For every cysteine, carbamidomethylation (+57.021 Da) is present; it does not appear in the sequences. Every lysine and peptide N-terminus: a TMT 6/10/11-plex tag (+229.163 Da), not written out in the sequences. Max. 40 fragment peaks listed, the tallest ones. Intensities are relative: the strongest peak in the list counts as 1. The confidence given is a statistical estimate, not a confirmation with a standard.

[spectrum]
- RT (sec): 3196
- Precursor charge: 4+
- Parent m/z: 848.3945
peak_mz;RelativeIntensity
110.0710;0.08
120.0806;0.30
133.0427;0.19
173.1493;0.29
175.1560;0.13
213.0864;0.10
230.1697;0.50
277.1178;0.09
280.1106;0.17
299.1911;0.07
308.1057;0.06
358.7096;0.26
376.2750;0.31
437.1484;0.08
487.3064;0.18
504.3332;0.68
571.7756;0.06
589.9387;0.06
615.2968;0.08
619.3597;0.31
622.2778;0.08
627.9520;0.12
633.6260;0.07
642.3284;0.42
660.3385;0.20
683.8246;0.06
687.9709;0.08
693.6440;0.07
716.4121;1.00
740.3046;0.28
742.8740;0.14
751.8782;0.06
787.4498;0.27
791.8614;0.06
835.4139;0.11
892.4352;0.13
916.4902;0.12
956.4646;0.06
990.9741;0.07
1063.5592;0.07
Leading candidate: S(ph)VEDVRPHHTDANNQSACFEAPDQK
Assignment confidence: 0.99
Mods: phosphorylation on S1
Formula: C133[13C]8H219N40[15N]2O51PS
Error: -0.4 ppm
Bond coverage: 13 of 24
From protein: Protein PRRC2C (PRRC2C, Q9Y520)
Location: 878-902
Protein's organism: Homo sapiens
Observed mass: 3389.549 Da
Order not shown by the fragments: S1-D4, V5-H8, T10-D11, A12-N13, Q15-C18
Peak annotations:
376.28 → y1 +K
504.33 → y2 +Q
619.36 → y3 +D
716.41 → y4 +P
358.71 → y4++
787.45 → y5 +A
916.49 → y6 +E
1063.56 → y7 +F
740.30 → b4
615.30 → b8++
683.82 → b9++ +H
791.86 → b11++ +TD
589.94 → b13+++ +AN
627.95 → b14+++ +N
487.31 → y2-NH3
642.33 → b4-H3PO4
742.87 → b11-H3PO4++
835.41 → b13-H3PO4++
892.44 → b14-H3PO4++
956.46 → b15-H3PO4++
213.09 → internal-PD
277.12 → internal-FE
280.11 → internal-CF-CO
308.11 → internal-CF
437.15 → internal-CFE
110.07 → imm H
120.08 → imm F
133.04 → imm C(cam)
230.17 → tag ion

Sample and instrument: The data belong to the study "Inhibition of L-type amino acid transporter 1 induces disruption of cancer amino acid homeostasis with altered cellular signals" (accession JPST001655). Biological source: Homo sapiens. Digestion of the proteins employed trypsin. Data acquired on Q Exactive.